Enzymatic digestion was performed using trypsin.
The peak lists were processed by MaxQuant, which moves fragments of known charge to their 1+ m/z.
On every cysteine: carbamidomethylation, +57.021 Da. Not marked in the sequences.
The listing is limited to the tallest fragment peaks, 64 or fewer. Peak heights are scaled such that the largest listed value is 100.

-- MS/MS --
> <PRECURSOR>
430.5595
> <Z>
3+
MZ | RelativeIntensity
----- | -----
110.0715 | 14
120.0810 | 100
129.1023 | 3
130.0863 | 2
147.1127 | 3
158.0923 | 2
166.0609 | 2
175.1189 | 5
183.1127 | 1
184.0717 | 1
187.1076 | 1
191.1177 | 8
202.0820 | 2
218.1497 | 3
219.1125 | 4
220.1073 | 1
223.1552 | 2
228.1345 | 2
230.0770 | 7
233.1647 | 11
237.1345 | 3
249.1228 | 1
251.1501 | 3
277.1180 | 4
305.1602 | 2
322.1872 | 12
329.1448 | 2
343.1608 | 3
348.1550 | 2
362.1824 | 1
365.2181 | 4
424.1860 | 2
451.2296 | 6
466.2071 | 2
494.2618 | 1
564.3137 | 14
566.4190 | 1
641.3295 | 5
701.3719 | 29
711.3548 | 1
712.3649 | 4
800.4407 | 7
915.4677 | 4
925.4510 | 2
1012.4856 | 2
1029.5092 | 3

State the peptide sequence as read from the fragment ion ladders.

Precursor m/z 430.5595 at 3+ works out to 1288.657 Da neutral mass.

The y ladder begins at 19.018 (water plus a proton) and is read from the C-terminus:
y1 175.1189: +156.1011 = R
y2 322.1872: +147.0683 = F
y3 451.2296: +129.0424 = E
y4 564.3137: +113.0841 = L/I
y5 701.3719: +137.0582 = H
y6 800.4407: +99.0688 = V
y7 915.4677: +115.0270 = D
y8 1029.5092: +114.0415 = N
From the last y ion to the whole peptide (MH+): 260.15 = a gap that may be F + L/I (this step gives no order)

Sequence with mass gaps: [260.15 Da]NDVHLEFR. Mass does not tell L from I, so L stands for either.

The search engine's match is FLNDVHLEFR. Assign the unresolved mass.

FL weighs 260.152, for the gap of 260.15.
The whole peptide comes to 1288.656 Da, against 1288.657 measured.

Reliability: almost certain, 99%
Fragment ions:
120.0810,immonium F
701.3719,y5
564.3137,y4
110.0715,immonium H
322.1872,y2
233.1647,a2
230.0770,int. ND
800.4407,y6
451.2296,y3
175.1189,y1
277.1180,int. EF
915.4677,y7
343.1608,int. LND
1029.5092,y8
251.1501,int. HL
237.1345,int. VH
202.0820,int. ND-CO
329.1448,int. NDV
158.0923,y1-NH3
305.1602,y2-NH3
223.1552,int. HL-CO
466.2071,int. NDVH
1012.4856,y8-NH3
228.1345,int. LN
249.1228,int. EF-CO